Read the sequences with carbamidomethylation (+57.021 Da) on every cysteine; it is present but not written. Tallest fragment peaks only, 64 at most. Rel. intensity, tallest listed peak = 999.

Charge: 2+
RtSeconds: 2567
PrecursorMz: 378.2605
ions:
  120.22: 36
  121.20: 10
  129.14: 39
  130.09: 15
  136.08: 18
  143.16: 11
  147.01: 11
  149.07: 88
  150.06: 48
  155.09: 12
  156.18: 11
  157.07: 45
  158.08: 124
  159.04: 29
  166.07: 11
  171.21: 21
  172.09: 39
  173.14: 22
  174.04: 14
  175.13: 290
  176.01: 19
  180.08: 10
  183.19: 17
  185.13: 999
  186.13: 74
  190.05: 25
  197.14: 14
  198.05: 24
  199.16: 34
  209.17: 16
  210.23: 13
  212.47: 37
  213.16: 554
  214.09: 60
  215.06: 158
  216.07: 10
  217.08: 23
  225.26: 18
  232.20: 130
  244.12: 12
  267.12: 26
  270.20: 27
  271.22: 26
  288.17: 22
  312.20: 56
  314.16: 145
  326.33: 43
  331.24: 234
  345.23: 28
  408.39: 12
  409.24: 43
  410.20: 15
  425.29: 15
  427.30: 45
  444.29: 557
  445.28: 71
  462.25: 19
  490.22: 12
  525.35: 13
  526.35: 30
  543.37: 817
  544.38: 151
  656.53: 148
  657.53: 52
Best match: VLVLVGR (confident, 99%)
PTMs: none; Monoisotopic mass: 754.5065 Da; Precursor error: -0.1 ppm; Explained intensity: 80%; Bond coverage: 6 of 6; Species: Mycolicibacterium smegmatis; Neutral mass: 754.506 Da
Peak annotations: 157.07 = y1-H2O+ | 158.08 = y1-NH3+ | 175.13 = y1+ | 185.13 = a2+ | 213.16 = b2+ | 215.06 = y2-NH3+ | 232.20 = y2+ | 312.20 = b3+ | 314.16 = y3-NH3+ | 331.24 = y3+ | 427.30 = y4-NH3+ | 444.29 = y4+ | 445.28 = y4+ 13C | 526.35 = y5-NH3+ | 543.37 = y5+ | 544.38 = y5+ 13C | 656.53 = y6+ | 657.53 = y6+ 13C

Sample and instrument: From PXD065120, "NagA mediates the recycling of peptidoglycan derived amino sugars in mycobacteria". The sample was prepared from Mycolicibacterium smegmatis. The sample: material: whole cells; medium: Middlebrook 7H9; time: mid-exponential phase (OD600 0.8); genotype: nagA deletion mutant. Cleaved with trypsin. Source instrument: Orbitrap Fusion. Low-resolution MS/MS; allow 0.5 m/z on fragment masses.